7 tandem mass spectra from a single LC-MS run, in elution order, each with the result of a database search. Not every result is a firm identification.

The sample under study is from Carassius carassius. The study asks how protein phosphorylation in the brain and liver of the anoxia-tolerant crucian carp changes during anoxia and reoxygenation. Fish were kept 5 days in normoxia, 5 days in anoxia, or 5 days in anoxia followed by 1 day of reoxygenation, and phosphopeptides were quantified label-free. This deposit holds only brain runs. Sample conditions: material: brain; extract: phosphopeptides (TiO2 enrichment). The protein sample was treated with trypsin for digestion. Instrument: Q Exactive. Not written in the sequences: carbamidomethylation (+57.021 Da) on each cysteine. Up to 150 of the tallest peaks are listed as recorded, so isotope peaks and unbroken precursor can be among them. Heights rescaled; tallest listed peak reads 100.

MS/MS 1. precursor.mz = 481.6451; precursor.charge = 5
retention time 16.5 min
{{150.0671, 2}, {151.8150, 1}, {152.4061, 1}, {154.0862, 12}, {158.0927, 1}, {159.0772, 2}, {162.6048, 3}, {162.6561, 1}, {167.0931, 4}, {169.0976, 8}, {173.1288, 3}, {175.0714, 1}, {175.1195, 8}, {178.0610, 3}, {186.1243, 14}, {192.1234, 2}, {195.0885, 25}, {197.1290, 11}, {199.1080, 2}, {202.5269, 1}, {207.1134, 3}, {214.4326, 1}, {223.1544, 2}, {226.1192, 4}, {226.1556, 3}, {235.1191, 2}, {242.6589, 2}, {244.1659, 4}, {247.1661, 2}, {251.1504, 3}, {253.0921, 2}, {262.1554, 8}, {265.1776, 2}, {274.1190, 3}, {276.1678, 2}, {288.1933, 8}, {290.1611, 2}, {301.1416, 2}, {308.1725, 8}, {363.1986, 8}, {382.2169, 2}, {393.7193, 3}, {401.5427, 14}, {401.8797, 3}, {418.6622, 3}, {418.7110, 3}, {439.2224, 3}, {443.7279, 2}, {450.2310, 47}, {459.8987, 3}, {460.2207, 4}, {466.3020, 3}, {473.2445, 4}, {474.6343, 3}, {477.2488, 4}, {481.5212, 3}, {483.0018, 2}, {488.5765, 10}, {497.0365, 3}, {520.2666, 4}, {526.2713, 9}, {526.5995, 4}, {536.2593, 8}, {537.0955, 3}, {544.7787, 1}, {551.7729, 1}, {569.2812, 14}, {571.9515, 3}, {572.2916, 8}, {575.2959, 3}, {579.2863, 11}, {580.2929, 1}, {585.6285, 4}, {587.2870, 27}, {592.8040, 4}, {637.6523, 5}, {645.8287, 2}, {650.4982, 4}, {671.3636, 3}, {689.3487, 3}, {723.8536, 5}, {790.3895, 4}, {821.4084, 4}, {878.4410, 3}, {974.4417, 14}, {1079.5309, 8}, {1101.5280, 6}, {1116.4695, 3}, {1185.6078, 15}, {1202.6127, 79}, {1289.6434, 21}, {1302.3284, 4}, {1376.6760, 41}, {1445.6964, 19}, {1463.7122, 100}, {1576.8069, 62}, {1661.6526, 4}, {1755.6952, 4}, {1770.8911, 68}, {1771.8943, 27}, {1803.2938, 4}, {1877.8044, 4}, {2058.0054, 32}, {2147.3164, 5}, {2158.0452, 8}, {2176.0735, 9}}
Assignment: GKGSFRGHLSSSPQRPHHSSTR selected as M+1
Estimated confidence: 90%
PTMs: none
Intensity explained: 69%
Peak identities: y(1)-17 at 158.0927, int. GH-28 at 167.0931, b(2)-17 at 169.0976, int. SS at 175.0714, y(1) at 175.1195, b(2) at 186.1243, int. GH at 195.0885, int. HL-28 at 223.1544, b(3)-17 at 226.1192, int. PH at 235.1191, int. HL at 251.1504, y(2) at 276.1678, b(6)-18^2+ at 308.1725, y(3) at 363.1986, y(10)^3+ at 401.5427, y(10)^3+ iso1 at 401.8797, y(4) at 450.2310, b(5)-17 at 460.2207, b(5) at 477.2488, y(13)^3+ at 488.5765, y(14)^3+ at 526.2713, y(9)-17^2+ at 544.7787, y(5)-18 at 569.2812, y(15)^3+ at 571.9515, y(5) at 587.2870, b(12)-17^2+ at 592.8040, y(13)-17^2+ at 723.8536, y(7) at 821.4084, y(10)-17 at 1185.6078, y(10) at 1202.6127, y(11) at 1289.6434, y(12) at 1376.6760, y(13)-18 at 1445.6964, y(13) at 1463.7122, y(14) at 1576.8069, y(16) at 1770.8911, y(16) iso1 at 1771.8943

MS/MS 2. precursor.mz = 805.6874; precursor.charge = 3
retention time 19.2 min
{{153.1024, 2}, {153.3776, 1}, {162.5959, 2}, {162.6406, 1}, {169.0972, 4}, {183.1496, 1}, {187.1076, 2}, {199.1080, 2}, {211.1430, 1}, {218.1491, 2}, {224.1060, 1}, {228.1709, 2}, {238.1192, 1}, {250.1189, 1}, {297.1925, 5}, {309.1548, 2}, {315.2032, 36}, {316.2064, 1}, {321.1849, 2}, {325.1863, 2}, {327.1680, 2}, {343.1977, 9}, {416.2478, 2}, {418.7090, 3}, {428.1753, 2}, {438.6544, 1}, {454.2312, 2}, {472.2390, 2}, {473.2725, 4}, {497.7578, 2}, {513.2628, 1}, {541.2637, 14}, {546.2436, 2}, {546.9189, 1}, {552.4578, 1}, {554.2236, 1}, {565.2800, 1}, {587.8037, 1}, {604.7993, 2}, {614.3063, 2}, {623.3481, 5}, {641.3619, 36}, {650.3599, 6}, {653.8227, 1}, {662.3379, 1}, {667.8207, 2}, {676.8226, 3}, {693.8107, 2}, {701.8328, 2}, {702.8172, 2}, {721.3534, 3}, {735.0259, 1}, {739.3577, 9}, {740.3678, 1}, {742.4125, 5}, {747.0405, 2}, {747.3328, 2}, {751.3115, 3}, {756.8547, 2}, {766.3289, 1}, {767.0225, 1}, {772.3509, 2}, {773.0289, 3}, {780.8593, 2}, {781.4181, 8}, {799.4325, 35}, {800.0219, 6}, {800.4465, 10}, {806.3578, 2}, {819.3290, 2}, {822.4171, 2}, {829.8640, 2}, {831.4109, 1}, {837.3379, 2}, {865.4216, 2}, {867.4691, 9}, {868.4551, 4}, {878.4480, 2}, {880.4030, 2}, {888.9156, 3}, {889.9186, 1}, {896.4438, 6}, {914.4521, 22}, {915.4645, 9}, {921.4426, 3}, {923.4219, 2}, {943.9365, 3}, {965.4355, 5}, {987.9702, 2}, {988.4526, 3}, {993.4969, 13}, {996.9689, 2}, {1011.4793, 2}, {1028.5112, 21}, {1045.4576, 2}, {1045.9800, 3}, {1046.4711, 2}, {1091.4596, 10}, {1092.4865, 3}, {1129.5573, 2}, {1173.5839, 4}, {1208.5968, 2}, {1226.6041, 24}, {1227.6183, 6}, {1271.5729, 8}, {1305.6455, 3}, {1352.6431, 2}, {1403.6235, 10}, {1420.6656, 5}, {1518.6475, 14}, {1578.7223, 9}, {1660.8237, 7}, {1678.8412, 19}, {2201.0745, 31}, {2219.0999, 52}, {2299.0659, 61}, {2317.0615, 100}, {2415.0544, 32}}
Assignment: VDESPT[Phospho]KKGS[Phospho]PTNN[Deamidated]GTPAGTPAK
Estimated confidence: 90%
PTMs: phosphorylation on T6, phosphorylation on S10 and deamidation on N14
Intensity explained: 43%
Peak identities: int. PA at 169.0972, a(2) at 187.1076, int. PT at 199.1080, y(2) at 218.1491, y(3)-18 at 297.1925, y(3) at 315.2032, y(3) iso1 at 316.2064, y(7)^2+ at 321.1849, int. GTPA at 327.1680, y(4) at 416.2478, int. PTNN[Deamidated] at 428.1753, y(5) at 473.2725, b(10)-98^2+ at 546.2436, y(12)^2+ at 565.2800, y(13)-18^2+ at 604.7993, y(7)-18 at 623.3481, y(7) at 641.3619, y(15)-98^2+ at 676.8226, b(7)-98 at 739.3577, b(7)-98 iso1 at 740.3678, y(8) at 742.4125, b(13)^2+ at 751.3115, p-98^3+ at 773.0289, y(16)-18^2+ at 780.8593, y(9)-18 at 781.4181, y(9) at 799.4325, p-17^3+ at 800.0219, b(7)-18 at 819.3290, b(7) at 837.3379, b(8)-98 at 867.4691, y(10)-18 at 896.4438, y(10) at 914.4521, b(8) at 965.4355, y(11)-17 at 1011.4793, y(11) at 1028.5112, y(12) at 1129.5573, y(13)-18 at 1208.5968, y(13) at 1226.6041, y(13) iso1 at 1227.6183, y(15)-98 at 1352.6431, b(13)-98 at 1403.6235, b(14)-98 at 1518.6475, y(16) at 1578.7223, p at 2415.0544

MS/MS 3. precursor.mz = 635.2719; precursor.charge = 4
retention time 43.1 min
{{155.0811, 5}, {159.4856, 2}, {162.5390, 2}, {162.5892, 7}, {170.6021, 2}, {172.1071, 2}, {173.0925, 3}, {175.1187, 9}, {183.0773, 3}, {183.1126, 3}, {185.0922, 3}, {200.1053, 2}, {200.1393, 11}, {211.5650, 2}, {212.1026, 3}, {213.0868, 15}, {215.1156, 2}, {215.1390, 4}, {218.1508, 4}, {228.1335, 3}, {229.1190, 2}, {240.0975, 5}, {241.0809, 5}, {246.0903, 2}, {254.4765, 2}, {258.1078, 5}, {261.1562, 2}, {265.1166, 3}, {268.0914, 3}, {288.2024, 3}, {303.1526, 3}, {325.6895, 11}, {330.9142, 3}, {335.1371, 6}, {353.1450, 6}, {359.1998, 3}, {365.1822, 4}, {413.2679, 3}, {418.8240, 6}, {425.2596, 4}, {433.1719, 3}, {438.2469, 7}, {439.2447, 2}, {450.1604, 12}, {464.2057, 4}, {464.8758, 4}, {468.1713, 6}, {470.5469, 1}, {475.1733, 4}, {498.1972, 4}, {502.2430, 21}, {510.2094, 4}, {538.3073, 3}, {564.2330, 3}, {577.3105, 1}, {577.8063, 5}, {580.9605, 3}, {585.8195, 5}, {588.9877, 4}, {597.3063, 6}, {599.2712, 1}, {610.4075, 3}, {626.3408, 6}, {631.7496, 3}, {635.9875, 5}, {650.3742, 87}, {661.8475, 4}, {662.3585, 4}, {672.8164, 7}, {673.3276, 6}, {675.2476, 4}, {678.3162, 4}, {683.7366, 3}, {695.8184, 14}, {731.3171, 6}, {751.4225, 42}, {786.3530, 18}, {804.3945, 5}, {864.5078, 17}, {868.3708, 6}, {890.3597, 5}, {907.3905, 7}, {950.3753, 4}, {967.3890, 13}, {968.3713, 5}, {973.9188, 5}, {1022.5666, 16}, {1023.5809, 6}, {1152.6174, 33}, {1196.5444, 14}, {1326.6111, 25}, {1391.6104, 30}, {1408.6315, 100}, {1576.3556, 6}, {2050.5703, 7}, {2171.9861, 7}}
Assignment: MNYTAEQEYPDLSQHNN[Deamidated]HM[Oxidation]AK
Estimated confidence: 65%
Runners-up: MNYTAEQEYPDLSQHN[Deamidated]NHM[Oxidation]AK, 35%
Peak identities for the leading candidate: y(2)-18 at 200.1393, y(2) at 218.1508, b(2) at 246.0903, y(3) at 365.1822, y(4)-64 at 438.2469, y(4) at 502.2430, b(4) at 510.2094, y(12)-18^2+ at 695.8184, y(6) at 731.3171, y(13)^2+ at 786.3530, y(7) at 868.3708, b(8)-17 at 950.3753, b(8) at 967.3890, y(10) at 1196.5444, y(12)-17 at 1391.6104, y(12) at 1408.6315

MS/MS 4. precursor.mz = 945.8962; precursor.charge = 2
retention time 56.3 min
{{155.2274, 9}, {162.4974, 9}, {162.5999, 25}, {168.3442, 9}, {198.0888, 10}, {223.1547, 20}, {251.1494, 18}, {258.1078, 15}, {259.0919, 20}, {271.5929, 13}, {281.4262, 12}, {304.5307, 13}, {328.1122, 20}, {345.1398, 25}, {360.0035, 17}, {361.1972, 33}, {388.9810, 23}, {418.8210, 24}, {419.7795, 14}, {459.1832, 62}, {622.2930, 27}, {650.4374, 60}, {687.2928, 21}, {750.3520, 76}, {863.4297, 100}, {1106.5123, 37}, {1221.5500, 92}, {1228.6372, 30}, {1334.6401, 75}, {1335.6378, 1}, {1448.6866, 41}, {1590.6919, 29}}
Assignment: HLQNEQLNEDLNS[Phospho]QE
Estimated confidence: 99%
PTMs: phosphorylation on S13
Intensity explained: 68%
Peak identities: a(2) at 223.1547, b(2) at 251.1494, y(2)-18 at 258.1078, y(2)-17 at 259.0919, y(3)-98 at 345.1398, b(3)-18 at 361.1972, y(4)-98 at 459.1832, b(5) at 622.2930, y(6)-98 at 687.2928, b(6) at 750.3520, b(7) at 863.4297, b(9) at 1106.5123, b(10) at 1221.5500, b(11) at 1334.6401, b(11) iso1 at 1335.6378, b(12) at 1448.6866

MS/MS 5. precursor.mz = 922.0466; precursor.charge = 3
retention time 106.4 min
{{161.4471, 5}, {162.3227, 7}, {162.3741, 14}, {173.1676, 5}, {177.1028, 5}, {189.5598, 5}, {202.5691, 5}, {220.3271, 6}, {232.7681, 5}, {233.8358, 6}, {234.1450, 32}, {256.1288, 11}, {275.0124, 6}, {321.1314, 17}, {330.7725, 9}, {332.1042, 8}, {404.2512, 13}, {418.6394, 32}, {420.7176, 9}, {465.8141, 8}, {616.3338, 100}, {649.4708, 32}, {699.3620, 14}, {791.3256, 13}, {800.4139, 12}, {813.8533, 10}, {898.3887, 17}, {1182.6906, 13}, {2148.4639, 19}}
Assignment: PASWFSDTADDQESGSNATT[Phospho]PDGISK
Estimated confidence: 85%
Runners-up: something unlisted, 15%
PTMs: phosphorylation on T20
Intensity explained: 48%
Peak identities: y(2) at 234.1450, b(3) at 256.1288, y(4) at 404.2512, y(6) at 616.3338, y(7)-98 at 699.3620, b(7) at 791.3256, y(8)-98 at 800.4139, y(8) at 898.3887

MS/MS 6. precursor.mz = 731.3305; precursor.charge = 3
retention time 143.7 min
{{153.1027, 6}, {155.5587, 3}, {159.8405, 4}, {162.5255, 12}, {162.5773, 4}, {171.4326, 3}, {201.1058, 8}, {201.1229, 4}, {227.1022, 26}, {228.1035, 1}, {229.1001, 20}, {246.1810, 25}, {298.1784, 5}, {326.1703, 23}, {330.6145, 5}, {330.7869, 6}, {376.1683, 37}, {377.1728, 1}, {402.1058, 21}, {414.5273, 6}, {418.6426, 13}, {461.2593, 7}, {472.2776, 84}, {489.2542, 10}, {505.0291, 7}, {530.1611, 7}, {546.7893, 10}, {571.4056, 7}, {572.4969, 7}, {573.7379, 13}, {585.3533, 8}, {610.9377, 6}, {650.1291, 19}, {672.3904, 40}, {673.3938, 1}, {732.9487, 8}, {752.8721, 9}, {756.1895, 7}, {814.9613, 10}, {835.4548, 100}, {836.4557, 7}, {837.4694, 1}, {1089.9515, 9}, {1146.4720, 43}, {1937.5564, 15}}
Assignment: PMFIQQGS[Phospho]CDIYSLPEVK
Estimated confidence: 99%
PTMs: phosphorylation on S8
Intensity explained: 66%
Peak identities: a(2) at 201.1058, int. SL at 201.1229, int. PE at 227.1022, int. PE iso1 at 228.1035, b(2) at 229.1001, y(2) at 246.1810, int. SLP at 298.1784, int. PEV at 326.1703, b(3) at 376.1683, b(3) iso1 at 377.1728, a(4) at 461.2593, y(4) at 472.2776, b(4) at 489.2542, y(6) at 672.3904, y(6) iso1 at 673.3938, y(7) at 835.4548, y(7) iso1 at 836.4557, b(10)-98 at 1146.4720

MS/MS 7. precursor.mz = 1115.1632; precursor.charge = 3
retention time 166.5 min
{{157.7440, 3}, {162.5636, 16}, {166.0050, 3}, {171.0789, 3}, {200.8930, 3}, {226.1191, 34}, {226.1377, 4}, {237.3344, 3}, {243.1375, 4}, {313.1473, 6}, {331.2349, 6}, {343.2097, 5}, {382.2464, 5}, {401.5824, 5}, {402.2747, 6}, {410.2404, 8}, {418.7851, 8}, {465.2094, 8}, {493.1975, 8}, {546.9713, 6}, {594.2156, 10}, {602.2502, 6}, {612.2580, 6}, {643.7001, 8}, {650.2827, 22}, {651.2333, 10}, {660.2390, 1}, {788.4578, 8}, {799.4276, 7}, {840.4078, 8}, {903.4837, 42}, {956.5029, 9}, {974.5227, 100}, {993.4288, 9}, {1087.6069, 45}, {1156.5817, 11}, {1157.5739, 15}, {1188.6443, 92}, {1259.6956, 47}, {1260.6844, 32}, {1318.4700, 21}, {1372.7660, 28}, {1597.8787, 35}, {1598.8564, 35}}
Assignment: HSHMSS[Phospho]SGS[Phospho]INMLESPQLATLADDVTAALAK selected as M+1
Estimated confidence: 10%
Runners-up: HSHMSSS[Phospho]GS[Phospho]INMLESPQLATLADDVTAALAK selected as M+1, 10%; HSHMS[Phospho]SSGS[Phospho]INMLESPQLATLADDVTAALAK selected as M+1, 10%; HSHMSS[Phospho]S[Phospho]GSINMLESPQLATLADDVTAALAK selected as M+1, 10%; something unlisted, 60%
Peak identities for the leading candidate: int. PQ at 226.1191, y(3) at 331.2349, y(4) at 402.2747, int. PQLA at 410.2404, b(4) at 493.1975, b(11)-98^2+ at 594.2156, y(8) at 788.4578, y(16)^2+ at 799.4276, y(9) at 903.4837, y(10)-18 at 956.5029, y(10) at 974.5227, b(18)-98^2+ at 993.4288, y(11) at 1087.6069, y(12) at 1188.6443, y(13) at 1259.6956, b(12)-98 at 1318.4700, y(14) at 1372.7660, y(16) at 1597.8787